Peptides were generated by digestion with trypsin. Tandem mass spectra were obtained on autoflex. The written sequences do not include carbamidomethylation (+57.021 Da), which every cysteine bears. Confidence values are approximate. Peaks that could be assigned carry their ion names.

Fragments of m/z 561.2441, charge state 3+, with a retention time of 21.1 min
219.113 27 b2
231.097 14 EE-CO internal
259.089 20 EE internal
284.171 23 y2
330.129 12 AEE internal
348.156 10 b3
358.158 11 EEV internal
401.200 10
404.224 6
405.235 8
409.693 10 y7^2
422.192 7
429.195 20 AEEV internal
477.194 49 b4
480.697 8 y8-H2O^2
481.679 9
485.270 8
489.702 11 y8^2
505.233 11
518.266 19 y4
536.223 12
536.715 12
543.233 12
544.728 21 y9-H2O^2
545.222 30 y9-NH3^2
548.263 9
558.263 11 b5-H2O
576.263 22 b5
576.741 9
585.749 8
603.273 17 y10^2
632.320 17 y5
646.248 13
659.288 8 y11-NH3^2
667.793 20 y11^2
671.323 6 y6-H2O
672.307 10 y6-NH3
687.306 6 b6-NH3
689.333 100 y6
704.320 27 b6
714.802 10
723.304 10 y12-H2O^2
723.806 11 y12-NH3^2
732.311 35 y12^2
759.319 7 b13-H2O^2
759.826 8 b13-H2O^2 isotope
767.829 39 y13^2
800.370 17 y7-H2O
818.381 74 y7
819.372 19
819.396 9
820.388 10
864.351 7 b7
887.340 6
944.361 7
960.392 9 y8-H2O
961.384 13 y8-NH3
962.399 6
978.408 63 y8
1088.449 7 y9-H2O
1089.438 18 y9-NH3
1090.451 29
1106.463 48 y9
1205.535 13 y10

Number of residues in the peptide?
14 residues.

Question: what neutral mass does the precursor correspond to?
(m/z − 1.00728) × 3 = 1680.710 Da.

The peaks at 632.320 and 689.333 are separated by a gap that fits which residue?
That is a gap of 57.013, so it matches glycine (G) (residue mass 57.021).

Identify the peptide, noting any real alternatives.
FAEEVQCEGNSFHK, very high

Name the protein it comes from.
Cysteine and glycine-rich protein 1 (CSRP1, P21291), residues 19 to 32.

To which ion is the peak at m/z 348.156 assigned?
At m/z 348.156: b3, corresponding to the first 3 residues (FAE), charge 1+.

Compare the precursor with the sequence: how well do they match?
The error is -5.8 ppm relative to the theoretical m/z of 561.2473.

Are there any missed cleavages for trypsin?
It has none.